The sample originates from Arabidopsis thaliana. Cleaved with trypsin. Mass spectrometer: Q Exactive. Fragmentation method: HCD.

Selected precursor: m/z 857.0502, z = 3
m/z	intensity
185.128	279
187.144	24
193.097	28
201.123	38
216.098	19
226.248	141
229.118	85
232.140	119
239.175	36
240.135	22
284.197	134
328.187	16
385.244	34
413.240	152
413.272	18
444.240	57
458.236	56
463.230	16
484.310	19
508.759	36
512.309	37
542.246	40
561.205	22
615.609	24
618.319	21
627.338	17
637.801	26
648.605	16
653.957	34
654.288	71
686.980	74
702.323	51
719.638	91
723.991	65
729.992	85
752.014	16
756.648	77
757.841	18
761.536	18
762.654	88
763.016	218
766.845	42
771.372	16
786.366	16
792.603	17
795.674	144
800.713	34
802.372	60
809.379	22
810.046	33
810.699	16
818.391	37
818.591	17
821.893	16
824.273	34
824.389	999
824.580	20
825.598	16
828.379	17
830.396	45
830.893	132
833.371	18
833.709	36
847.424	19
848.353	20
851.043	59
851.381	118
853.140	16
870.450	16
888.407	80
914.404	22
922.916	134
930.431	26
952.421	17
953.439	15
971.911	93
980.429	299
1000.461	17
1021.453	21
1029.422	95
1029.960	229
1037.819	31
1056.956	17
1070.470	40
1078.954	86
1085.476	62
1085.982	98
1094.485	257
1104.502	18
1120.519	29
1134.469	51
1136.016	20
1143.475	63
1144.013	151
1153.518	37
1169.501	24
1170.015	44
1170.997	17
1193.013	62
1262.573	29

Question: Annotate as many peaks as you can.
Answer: precursor-H3PO4 3+ 824.389, y17-H3PO4 2+ 980.429, b2 185.128, y19-H3PO4 2+ 1094.485, y18-H3PO4 2+ 1029.960, b4 413.240, y20-H3PO4 2+ 1144.013, y20 3+ 795.674, y16-H3PO4 2+ 922.916, b3 284.197, y14 2+ 830.893, y2 232.140, precursor-NH3 3+ 851.381, y17 2+ 1029.422, y16 2+ 971.911, y19 3+ 762.654, y18 2+ 1078.954, int VE 229.118, y15 2+ 888.407, y19 2+ 1143.475, y20 2+ 1193.013, precursor-H2O 3+ 851.043, y8 2+ 444.240, y4 458.236, y19-H2O 2+ 1134.469, y12 2+ 702.323, y13 2+ 766.845, int VE-CO 201.123, b5 512.309, y9 2+ 508.759, y21 3+ 13C 833.709, a4 385.244, b20-H3PO4 2+ 1120.519, y11 2+ 637.801, b20 2+ 1169.501, a5 484.310, y21 3+ 833.371, y13-H2O 2+ 757.841, b6 627.338, y7-NH3 771.372, y14-H2O 2+ 821.893, y8-NH3 870.450, int VEV 328.187

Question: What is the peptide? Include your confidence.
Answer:
1. ALVEVDS[+79.9663]DKEEEEEVSSRPEGR | 99%